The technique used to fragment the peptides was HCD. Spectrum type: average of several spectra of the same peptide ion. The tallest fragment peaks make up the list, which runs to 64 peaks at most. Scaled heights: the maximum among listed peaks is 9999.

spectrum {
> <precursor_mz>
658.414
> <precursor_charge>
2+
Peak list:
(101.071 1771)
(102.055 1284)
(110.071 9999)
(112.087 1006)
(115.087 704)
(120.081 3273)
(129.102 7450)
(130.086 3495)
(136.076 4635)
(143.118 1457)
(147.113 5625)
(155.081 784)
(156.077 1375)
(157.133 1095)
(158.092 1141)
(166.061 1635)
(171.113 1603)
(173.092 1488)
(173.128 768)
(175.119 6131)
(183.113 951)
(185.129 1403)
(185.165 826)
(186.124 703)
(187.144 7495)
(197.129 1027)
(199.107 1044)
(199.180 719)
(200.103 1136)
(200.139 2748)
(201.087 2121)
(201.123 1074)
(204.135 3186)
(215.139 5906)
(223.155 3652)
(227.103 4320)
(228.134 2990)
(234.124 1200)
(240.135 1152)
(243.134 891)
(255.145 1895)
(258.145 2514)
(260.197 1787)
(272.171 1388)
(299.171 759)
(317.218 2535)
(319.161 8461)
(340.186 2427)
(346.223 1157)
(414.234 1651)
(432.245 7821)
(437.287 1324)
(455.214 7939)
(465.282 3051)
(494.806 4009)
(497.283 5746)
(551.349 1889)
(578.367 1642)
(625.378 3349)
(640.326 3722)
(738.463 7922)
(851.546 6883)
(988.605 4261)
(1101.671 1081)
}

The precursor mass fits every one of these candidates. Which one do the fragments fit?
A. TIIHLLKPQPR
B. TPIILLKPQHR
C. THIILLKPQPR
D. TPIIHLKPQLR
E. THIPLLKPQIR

TIIHLLKPQPR (A).

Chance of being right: 99%
Assignments: [(101.071, "imm Q"), (110.071, "imm H"), (112.087, "imm R-NH3"), (158.092, "y1-NH3"), (175.119, "y1"), (187.144, "a2"), (197.129, "b2-H2O"), (215.139, "b2"), (255.145, "y2-NH3"), (272.171, "y2"), (437.287, "a4"), (465.282, "b4"), (494.806, "y8^2"), (497.283, "y4"), (551.349, "y9^2"), (578.367, "b5"), (625.378, "y5"), (738.463, "y6"), (851.546, "y7"), (988.605, "y8")]